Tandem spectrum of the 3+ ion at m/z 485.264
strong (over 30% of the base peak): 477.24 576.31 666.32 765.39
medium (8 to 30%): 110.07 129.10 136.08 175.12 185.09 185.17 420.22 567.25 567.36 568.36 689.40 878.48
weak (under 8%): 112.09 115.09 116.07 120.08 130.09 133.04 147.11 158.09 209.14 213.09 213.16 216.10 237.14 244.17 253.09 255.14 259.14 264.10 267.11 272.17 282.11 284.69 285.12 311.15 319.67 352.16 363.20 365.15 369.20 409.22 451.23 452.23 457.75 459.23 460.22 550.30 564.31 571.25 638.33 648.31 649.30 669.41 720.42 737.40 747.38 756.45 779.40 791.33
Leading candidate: SQVHDVVLVGGSTR (99%)
PTMs: none
Formula: C61H104N20O21
Theoretical neutral mass: 1452.7685 Da
Intensity explained: 68%
Protein match: Chaperone protein DnaK (M513_02876, A0A085MFV2)
Location: 328-341
Taxon: Trichuris suis
Order not shown by the fragments: S1-Q2, V3-H4, S12-T13
Peak annotations:
mz,ion
110.07,Imm-H
112.09,Imm-R-NH3
158.09,y1-NH3
175.12,y1
185.17,int. VL-CO
209.14,int. VH-CO
213.16,int. VL
216.10,b2
237.14,int. VH
253.09,int. HD
259.14,y2-NH3
352.16,int. VHD
363.20,y3
420.22,y4
451.23,int. VHDV
452.23,b4
459.23,y5-H2O
460.22,y5-NH3
477.24,y5
567.25,b5
576.31,y6
638.33,a6
648.31,b6-H2O
666.32,b6
689.40,y7
737.40,a7
747.38,b7-H2O
765.39,b7
878.48,b8

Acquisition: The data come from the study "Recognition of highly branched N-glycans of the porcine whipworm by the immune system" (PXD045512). The sample originates from Trichuris suis. The study characterises N-glycans of the porcine whipworm Trichuris suis and tests their recognition by lectins, C-reactive protein and infected pig sera using a natural glycan microarray. The deposited LC-MS/MS run is a proteomic identification of a selected SDS-PAGE gel band from worm material. The sample was digested using trypsin. MS/MS acquired on Q Exactive.